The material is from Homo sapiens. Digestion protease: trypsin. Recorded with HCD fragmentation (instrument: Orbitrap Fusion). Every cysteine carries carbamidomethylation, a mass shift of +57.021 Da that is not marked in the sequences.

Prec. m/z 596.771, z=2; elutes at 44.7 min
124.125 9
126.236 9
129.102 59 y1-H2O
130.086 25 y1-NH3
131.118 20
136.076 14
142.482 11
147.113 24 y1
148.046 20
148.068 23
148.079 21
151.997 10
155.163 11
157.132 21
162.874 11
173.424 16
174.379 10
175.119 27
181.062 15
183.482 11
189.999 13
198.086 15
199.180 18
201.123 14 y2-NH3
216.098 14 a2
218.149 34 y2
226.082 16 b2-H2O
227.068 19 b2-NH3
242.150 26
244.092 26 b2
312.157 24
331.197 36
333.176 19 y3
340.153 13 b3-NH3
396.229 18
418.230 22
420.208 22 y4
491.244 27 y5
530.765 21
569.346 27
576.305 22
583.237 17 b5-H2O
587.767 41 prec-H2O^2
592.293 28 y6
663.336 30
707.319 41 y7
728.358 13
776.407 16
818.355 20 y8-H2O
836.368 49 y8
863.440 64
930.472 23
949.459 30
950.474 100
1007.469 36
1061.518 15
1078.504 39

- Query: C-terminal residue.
  Lysine [K].

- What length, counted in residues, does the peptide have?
  A total of 11 residues.

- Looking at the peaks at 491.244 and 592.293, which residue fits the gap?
  That is a gap of 101.049, so it matches threonine (T) (residue mass 101.048).

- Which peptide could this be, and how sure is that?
  QDIEDTASDAK (99%)

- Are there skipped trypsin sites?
  Count: 0.